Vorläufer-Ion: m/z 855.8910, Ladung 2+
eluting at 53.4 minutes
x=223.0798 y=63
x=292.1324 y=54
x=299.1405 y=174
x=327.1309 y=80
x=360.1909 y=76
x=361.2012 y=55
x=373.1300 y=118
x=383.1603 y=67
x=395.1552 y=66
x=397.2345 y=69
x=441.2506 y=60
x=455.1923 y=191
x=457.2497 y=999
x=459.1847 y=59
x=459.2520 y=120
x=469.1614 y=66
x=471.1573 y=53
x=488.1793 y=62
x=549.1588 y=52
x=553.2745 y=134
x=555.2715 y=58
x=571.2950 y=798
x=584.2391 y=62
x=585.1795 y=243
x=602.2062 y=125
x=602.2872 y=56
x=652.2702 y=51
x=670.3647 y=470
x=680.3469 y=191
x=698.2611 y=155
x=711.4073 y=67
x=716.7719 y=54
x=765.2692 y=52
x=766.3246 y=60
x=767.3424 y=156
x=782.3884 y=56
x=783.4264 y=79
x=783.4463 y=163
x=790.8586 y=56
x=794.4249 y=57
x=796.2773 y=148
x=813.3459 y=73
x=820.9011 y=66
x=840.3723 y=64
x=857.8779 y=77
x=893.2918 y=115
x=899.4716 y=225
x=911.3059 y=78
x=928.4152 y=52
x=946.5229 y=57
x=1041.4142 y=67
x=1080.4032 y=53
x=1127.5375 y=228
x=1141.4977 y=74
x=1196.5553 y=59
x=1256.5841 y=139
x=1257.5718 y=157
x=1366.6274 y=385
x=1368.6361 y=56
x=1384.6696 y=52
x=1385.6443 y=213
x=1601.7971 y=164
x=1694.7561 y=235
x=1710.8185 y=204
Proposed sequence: YYQEDNDLVNPANR, probability 99%
Elemental formula: C73H107N21O27
Monoisotopic mass: 1709.7645 Da
Intensity explained: 47%
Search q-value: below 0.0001
Organism: Schizosaccharomyces pombe
Measured neutral mass: 1709.767 Da
Ions assigned: 299.1405: a2, 327.1309: b2, 455.1923: b3, 457.2497: y4, 555.2715: y10-H2O++, 571.2950: y5, 584.2391: b4, 670.3647: y6, 783.4463: y7, 796.2773: b6-NH3, 911.3059: b7-NH3, 1041.4142: b8, 1127.5375: y10, 1256.5841: y11, 1366.6274: y12-H2O, 1384.6696: y12

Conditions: organism=Schizosaccharomyces pombe 927. The sample: material: mitochondria; extract: anti-cMyc immunoprecipitate. The digesting enzyme was trypsin. The measurements were made on timsTOF Pro.